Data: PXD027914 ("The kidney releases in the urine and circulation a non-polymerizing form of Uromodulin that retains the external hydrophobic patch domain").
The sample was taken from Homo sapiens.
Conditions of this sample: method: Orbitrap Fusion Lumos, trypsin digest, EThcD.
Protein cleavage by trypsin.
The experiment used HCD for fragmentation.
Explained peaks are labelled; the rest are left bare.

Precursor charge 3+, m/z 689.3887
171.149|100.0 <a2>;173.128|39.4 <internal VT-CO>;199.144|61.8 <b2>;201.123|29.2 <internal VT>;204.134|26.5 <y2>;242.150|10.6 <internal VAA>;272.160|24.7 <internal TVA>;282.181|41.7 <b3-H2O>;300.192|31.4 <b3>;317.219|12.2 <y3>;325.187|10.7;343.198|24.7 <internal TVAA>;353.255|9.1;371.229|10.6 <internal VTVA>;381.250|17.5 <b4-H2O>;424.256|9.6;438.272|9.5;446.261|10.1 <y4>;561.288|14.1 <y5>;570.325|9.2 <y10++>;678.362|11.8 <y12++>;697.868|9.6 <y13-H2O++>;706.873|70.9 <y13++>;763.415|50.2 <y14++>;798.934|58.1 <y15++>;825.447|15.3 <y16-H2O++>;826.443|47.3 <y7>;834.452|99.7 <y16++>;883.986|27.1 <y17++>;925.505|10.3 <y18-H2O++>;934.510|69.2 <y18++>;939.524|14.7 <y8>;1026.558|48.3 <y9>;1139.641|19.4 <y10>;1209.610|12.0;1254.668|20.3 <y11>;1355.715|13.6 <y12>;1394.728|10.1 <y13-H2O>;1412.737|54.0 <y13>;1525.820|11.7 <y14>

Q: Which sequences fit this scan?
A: VVTVAALGTN(deam)ISIHKDEIGK
Estimated confidence: high

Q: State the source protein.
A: IgGFc-binding protein (FCGBP, Q9Y6R7), residues 1734 to 1753.

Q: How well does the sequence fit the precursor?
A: Using the theoretical m/z of 689.3879, one obtains an error of +1.1 ppm.

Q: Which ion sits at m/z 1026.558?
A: m/z 1026.558 corresponds to y9, i.e. the last 9 residues (SIHKDEIGK), charge 1+.

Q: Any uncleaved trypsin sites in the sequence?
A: Missed sites: 1, after K15.